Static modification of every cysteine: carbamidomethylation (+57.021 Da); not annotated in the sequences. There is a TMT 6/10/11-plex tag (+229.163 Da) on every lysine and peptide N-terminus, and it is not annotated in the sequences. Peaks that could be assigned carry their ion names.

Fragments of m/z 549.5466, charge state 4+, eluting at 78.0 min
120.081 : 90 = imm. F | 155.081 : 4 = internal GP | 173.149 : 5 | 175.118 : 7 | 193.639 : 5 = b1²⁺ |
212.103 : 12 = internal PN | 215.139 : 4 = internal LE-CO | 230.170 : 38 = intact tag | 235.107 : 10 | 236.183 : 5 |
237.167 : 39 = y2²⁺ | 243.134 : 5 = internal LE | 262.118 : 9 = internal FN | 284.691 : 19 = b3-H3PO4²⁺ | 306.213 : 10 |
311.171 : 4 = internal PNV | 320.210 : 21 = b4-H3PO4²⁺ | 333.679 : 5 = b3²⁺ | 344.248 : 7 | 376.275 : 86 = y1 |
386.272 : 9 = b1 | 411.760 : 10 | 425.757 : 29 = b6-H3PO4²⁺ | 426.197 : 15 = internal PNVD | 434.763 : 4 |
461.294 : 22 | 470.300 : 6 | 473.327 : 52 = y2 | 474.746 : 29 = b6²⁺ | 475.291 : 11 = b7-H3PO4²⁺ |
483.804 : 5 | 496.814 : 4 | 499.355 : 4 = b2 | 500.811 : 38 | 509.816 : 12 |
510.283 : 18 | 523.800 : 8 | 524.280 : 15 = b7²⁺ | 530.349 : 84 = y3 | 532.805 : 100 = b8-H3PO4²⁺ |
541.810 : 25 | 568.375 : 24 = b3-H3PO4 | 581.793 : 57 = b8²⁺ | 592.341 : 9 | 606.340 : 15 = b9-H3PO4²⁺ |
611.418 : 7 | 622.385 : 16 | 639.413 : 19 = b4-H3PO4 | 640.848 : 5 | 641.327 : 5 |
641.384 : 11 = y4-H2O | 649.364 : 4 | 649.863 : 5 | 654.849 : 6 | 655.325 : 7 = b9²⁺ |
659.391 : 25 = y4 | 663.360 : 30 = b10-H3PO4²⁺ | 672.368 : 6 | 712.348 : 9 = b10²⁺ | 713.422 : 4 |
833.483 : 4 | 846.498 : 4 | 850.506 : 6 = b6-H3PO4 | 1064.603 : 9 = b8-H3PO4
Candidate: RIS(+79.97)APNVDFNLEGPK [confident, 99%]
Modifications: phosphorylation on S3
Chemical formula: C89[13C]8H158N23[15N]2O30P
Error: +0.9 ppm
Cleavages seen: 12 of 14
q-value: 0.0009
Protein: Neuroblast differentiation-associated protein AHNAK (AHNAK, Q09666)
Residues: 5446-5460
Precursor neutral mass: 2194.157 Da
Cleavage: one end was not made by the enzyme
Residues the ladder does not order: A4-N6

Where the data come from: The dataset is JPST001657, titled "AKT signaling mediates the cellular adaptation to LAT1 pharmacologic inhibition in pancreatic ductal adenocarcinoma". The sample under study is from Homo sapiens. Protease: trypsin. The instrument in this experiment was Q Exactive.